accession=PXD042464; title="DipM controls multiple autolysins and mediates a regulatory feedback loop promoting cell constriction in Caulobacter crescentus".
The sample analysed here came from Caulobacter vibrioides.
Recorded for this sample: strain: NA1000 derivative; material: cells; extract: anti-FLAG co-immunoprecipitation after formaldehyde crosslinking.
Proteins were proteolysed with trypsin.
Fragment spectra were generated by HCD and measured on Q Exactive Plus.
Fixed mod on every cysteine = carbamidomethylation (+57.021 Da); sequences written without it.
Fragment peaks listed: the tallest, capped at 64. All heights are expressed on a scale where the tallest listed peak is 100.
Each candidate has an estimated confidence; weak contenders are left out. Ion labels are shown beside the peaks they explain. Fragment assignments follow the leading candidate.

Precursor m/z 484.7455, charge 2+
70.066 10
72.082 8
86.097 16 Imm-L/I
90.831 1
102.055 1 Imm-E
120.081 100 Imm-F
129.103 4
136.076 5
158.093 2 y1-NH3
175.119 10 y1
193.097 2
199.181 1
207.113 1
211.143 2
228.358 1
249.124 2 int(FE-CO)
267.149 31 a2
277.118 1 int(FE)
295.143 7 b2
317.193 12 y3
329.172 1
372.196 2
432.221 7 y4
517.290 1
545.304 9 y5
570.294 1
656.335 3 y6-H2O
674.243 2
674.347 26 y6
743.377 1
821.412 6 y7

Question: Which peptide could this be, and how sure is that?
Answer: FFELDAAR 0.99

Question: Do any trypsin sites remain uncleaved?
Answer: There are none.